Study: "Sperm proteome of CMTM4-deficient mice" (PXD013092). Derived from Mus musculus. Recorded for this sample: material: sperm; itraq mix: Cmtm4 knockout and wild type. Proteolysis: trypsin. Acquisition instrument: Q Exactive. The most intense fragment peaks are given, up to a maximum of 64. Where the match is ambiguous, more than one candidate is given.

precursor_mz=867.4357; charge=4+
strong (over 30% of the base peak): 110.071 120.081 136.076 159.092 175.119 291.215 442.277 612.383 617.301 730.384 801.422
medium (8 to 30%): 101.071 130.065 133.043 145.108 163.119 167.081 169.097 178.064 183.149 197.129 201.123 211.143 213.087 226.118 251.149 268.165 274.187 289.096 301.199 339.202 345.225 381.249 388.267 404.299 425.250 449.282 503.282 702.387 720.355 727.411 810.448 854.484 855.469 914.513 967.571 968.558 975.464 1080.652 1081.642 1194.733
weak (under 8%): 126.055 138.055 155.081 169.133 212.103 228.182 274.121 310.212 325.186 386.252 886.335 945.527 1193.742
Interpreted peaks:
Imm-Q: 101.07
Imm-H: 110.07
Imm-F: 120.08
Imm-C(cam): 133.04
intact tag: 145.11
Imm-W: 159.09
int PA: 169.10
y1: 175.12
int LP-28: 183.15
int LP: 211.14
int HL: 251.15
int GLP: 268.17
int IC(+57.02): 274.12
y2: 274.19
int C(+57.02)Q: 289.10
int GLPA: 339.20
y3: 345.23
int LPAV: 381.25
y4-17: 425.25
y4: 442.28
y6: 612.38
b5: 617.30
a6: 702.39
b6: 730.38
b7: 801.42
y8: 854.48
b8: 914.51
y9: 967.57
y10: 1080.65
y11: 1193.74
Best match: (+144.10)-ETGANLAIC(+57.02)QWGFDDEANHLLLQNGLPAVR
Reliability: very likely, 90%
Bond coverage: 13 of 29
Protein: T-complex protein 1 subunit epsilon (Cct5, P80316)
Protein positions: 294-323
Measured neutral mass: 3465.714 Da